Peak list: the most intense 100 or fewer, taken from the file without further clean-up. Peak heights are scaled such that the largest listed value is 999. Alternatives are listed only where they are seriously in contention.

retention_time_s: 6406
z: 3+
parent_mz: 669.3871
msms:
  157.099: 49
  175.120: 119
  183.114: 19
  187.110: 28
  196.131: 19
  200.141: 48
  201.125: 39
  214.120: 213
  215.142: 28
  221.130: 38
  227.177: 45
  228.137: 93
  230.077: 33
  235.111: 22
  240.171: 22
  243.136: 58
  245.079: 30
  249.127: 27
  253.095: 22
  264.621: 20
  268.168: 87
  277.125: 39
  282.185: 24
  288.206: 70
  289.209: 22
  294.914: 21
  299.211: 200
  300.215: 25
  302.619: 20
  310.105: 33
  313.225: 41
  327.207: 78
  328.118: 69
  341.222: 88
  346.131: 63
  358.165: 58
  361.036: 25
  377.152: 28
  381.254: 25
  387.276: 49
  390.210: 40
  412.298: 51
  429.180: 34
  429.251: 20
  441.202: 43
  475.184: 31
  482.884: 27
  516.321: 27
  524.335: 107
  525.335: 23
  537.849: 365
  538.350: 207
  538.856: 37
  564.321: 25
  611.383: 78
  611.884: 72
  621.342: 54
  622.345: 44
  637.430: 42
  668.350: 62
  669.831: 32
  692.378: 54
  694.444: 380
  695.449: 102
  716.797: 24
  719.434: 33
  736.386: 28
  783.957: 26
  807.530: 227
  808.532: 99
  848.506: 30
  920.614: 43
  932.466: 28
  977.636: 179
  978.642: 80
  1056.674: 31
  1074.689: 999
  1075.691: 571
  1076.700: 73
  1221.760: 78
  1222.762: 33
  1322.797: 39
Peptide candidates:
* VGGLLEDTFPGLLGLHVLR: very high
PTMs: none
Chemical formula: C93H152N24O25
Theoretical neutral mass: 2005.1360 Da
Mass error: +1.7 ppm
Intensity explained: 81%
Cleavages seen: 14 of 18
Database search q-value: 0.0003
Precursor neutral mass: 2005.139 Da
Order taken from the database: V1-G2, L5-D7, G14-L15
Peak assignments:
b2 157.099
y1 175.120
b3 214.120
int(LE-CO) 215.142
int(TF-CO) 221.130
int(LL) 227.177
int(GGL) 228.137
int(LE) 243.136
int(ED) 245.079
int(TF) 249.127
int(PGL) 268.168
y2 288.206
y2 iso1 289.209
a4 299.211
a4 iso1 300.215
b4 327.207
int(EDT-H2O) 328.118
int(GGLL) 341.222
int(EDT) 346.131
int(LED) 358.165
int(PGLL) 381.254
y3 387.276
y4 524.335
y4 iso1 525.335
y10++ 537.849
y10++ iso1 538.350
y10++ iso2 538.856
y11++ 611.383
y11++ iso1 611.884
y6 694.444
y6 iso1 695.449
y7 807.530
y7 iso1 808.532
y8 920.614
y9 977.636
y9 iso1 978.642
y10 1074.689
y10 iso1 1075.691
y10 iso2 1076.700
y11 1221.760
y11 iso1 1222.762
y12 1322.797

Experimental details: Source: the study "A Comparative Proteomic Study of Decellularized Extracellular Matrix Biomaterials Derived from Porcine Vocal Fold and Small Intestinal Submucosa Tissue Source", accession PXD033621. Source species: Sus scrofa. Sample conditions: material: small intestinal submucosa; treatment: decellularized (commercial). The digesting enzyme was trypsin. MS instrument: Orbitrap Fusion.